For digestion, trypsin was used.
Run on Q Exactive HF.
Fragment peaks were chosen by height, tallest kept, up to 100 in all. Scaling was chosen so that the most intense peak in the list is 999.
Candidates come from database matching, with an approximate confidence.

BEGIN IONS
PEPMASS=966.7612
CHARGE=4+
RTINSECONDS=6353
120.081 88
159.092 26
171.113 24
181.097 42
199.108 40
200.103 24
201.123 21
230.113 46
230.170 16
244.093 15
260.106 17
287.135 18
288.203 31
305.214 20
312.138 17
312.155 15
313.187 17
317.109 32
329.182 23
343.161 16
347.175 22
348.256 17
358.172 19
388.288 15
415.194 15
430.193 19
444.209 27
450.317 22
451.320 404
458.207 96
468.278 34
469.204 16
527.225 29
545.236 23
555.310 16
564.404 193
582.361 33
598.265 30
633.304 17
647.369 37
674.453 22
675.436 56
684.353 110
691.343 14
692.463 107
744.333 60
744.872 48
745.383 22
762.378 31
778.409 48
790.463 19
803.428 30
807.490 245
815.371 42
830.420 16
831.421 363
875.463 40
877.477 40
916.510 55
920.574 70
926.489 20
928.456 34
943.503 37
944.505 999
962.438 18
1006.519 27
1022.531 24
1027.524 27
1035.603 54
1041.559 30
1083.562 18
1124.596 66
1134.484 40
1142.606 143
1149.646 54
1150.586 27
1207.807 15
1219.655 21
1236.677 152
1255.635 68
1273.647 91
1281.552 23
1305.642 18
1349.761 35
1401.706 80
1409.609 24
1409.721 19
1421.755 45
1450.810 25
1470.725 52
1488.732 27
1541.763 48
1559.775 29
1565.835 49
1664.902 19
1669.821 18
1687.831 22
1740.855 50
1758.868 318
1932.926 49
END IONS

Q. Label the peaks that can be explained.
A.
| m/z | ion |
|---|---|
| 451.320 | y1+ |
| 564.404 | y2+ |
| 692.463 | y3+ |
| 807.490 | y4+ |
| 920.574 | y5+ |
| 1035.603 | y6+ |
| 1149.646 | y7+ |
| 1236.677 | y8+ |
| 1349.761 | y9+ |
| 1450.810 | y10+ |
| 1565.835 | y11+ |
| 1664.902 | y12+ |
| 468.278 | b1+ |
| 555.310 | b2+ |
| 684.353 | b3+ |
| 831.421 | b4+ |
| 944.505 | b5+ |
| 1041.559 | b6+ |
| 1142.606 | b7+ |
| 1273.647 | b8+ |
| 1401.706 | b9+ |
| 1488.732 | b10+ |
| 1559.775 | b11+ |
| 1687.831 | b12+ |
| 1758.868 | b13+ |
| 674.453 | y3-H2O+ |
| 675.436 | y3-NH3+ |
| 790.463 | y4-NH3+ |
| 1219.655 | y8-NH3+ |
| 926.489 | b5-H2O+ |
| 1124.596 | b7-H2O+ |
| 1255.635 | b8-H2O+ |
| 1470.725 | b10-H2O+ |
| 1541.763 | b11-H2O+ |
| 1669.821 | b12-H2O+ |
| 1740.855 | b13-H2O+ |
| 803.428 | a4+ |
| 916.510 | a5+ |
| 171.113 | int. PT-CO |
| 181.097 | int. PT-H2O |
| 199.108 | int. PT |
| 200.103 | int. AQ |
| 201.123 | int. VT |
| 230.113 | int. TQ |
| 244.093 | int. DQ |
| 260.106 | int. MQ |
| 287.135 | int. QSA |
| 313.187 | int. QAL |
| 317.109 | int. SND |
| 329.182 | int. VTQ |
| 343.161 | int. QVD |
| 358.172 | int. SAQA |
| 415.194 | int. QSAQ |
| 430.193 | int. LSND |
| 444.209 | int. TQVD |
| 458.207 | int. PTMQ |
| 545.236 | int. PTMQS |
| 120.081 | immonium F |
| 305.214 | tag ion |

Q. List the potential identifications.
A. (+304.21)-YSEFLPTMQSAQALVTQVDTLSNDIDQLK(+304.21) [very high, 99%]

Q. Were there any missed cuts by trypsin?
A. There are none.

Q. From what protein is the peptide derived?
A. Centromere/kinetochore protein zw10 homolog (Zw10, Q4V8C2), residues 46 to 74.

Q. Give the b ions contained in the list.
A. b1, b2, b3, b4, b5, b6, b7, b8, b9, b10, b11, b12 and b13.